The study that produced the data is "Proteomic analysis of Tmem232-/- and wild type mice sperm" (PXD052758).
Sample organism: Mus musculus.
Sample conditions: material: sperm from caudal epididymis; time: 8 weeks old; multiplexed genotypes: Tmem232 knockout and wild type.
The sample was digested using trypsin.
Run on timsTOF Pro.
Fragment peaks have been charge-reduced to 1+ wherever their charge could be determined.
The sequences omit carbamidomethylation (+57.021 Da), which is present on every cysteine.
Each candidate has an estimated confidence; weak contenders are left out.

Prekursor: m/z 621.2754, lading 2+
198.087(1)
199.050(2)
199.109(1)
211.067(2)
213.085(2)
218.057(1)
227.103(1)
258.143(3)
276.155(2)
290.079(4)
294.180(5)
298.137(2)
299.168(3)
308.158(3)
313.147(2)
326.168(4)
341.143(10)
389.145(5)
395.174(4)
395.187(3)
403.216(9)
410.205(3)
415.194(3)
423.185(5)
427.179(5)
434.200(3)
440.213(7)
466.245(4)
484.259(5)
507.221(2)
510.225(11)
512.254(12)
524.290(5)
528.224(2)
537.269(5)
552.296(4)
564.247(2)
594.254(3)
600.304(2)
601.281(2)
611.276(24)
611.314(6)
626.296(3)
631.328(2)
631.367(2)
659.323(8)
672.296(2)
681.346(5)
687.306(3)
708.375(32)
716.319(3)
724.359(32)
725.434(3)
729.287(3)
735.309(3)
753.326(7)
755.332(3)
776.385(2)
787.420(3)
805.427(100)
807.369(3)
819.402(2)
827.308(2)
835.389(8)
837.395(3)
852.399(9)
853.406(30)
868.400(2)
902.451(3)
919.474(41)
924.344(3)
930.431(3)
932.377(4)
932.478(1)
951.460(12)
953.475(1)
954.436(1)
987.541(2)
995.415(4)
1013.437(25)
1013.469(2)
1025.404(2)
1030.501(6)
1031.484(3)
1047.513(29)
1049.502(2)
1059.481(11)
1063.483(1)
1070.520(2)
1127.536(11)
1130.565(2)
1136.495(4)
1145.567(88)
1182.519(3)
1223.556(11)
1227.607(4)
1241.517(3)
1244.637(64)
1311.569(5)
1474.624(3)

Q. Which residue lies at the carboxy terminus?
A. Residue: arginine (R).

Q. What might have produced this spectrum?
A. DLCEITGYDR 99%

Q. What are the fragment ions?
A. 724.359 [y6], 853.406 [y7], 1013.437 [y8], 611.276 [y5], 510.225 [y4], 835.389 [y7-18], 389.145 [b3], 995.415 [y8-18], 594.254 [y5-17], 507.221 [y8^2]

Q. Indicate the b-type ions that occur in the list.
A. b3.

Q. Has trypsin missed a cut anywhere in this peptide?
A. Count: 0.

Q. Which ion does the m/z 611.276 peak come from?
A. That peak, m/z 611.276, is y5: the last 5 residues (TGYDR), charge 1+.

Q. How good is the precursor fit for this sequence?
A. That is an error of -2.5 ppm, since the calculated m/z is 621.2770.